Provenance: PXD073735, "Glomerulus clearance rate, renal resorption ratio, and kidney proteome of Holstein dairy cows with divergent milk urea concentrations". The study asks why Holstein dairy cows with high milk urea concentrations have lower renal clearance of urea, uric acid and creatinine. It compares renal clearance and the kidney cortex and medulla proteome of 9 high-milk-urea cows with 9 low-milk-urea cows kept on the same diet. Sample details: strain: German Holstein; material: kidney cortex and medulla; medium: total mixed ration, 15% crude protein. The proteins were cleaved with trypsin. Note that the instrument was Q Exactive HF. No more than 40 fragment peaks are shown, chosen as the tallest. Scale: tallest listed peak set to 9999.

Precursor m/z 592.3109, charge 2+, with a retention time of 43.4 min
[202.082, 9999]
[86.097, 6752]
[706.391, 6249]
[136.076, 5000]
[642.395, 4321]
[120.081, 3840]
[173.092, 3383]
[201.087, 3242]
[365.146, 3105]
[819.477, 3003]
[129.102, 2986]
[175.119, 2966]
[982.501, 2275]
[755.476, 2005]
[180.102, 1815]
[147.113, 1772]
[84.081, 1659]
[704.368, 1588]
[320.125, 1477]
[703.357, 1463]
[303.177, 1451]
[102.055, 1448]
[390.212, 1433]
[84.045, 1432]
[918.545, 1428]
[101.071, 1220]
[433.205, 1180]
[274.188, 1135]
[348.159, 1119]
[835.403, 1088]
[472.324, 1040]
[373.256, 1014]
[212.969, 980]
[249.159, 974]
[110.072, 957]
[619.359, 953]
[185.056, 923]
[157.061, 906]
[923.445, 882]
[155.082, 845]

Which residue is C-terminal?
Arginine, written R.

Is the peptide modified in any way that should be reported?
Yes. Present: oxidation on M6.

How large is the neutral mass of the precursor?
Subtract 1.00728 from the m/z and multiply the result by 2: 1182.607 Da.

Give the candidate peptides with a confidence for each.
SNYLSM[+15.9949]VVVR [confident, 99%]

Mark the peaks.
L/I immonium	86.097
Y immonium	136.076
y1	175.119
b2-NH3	185.056
b2	202.082
y2	274.188
internal LSM[+15.9949]	348.159
b3	365.146
y3	373.256
y4	472.324
y5	619.359
y6-CH4SO	642.395
y6	706.391
y7-CH4SO	755.476
y7	819.477
y8-CH4SO	918.545

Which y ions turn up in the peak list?
y1, y2, y3, y4, y5, y6 and y7.

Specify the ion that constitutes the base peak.
The signal at m/z 202.082 corresponds to b2, namely the first 2 residues (SN), charge 1+.

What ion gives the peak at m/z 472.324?
The signal at m/z 472.324 is annotated y4: the last 4 residues (VVVR), charge 1+.

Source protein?
Acyl-coenzyme A oxidase (ACOX2, A0AAA9TCA5), residues 289 to 298.